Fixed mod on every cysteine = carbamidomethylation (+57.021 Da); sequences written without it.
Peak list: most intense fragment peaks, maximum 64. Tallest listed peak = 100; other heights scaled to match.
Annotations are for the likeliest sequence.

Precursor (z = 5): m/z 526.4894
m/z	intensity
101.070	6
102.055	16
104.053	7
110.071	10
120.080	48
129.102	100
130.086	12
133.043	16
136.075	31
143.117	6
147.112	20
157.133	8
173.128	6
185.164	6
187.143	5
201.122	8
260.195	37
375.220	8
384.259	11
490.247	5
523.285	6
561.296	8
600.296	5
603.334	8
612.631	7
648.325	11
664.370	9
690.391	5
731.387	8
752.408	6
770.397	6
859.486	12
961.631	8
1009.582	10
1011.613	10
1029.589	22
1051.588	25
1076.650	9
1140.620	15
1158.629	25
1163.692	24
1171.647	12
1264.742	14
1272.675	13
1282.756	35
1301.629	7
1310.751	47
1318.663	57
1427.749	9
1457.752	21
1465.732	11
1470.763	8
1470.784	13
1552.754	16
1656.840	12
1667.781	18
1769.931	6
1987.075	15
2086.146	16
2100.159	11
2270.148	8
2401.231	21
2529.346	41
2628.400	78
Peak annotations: 101.070 is immonium Q, 102.055 is immonium E, 110.071 is immonium H, 120.080 is immonium F, 129.102 is y1-H2O, 130.086 is y1-NH3, 133.043 is immonium C(cam), 147.112 is y1, 260.195 is y2, 375.220 is y3, 490.247 is y4, 603.334 is y5, 731.387 is y6, 859.486 is y7, 961.631 is b9, 1029.589 is y9, 1076.650 is b10, 1140.620 is y10-H2O, 1158.629 is y10, 1163.692 is b11, 1282.756 is a12, 1301.629 is y11-NH3, 1310.751 is b12, 1318.663 is y11, 1465.732 is y12, 1470.784 is b13, 1552.754 is y13, 1656.840 is b15, 1667.781 is y14, 1769.931 is b16, 2401.231 is y21, 2529.346 is y22, 2628.400 is prec
Peptide: VKAHGKKVLDSFCEGLKQLDDLK
How sure: 99%
Close rivals: none
Modified residues: only the fixed ones
Formula: C116H194N32O35S
Calculated monoisotopic mass: 2627.4105 Da
Bonds covered: 16 of 22
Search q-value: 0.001
Protein match: Hemoglobin fetal subunit beta (P02081)
Taxon: Bos taurus

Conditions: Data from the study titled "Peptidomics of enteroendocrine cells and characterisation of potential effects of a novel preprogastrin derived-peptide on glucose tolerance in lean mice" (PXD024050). The biological source of the sample is Mus musculus. No digest: the peptides were measured without adding a protease. These spectra were measured on Q Exactive.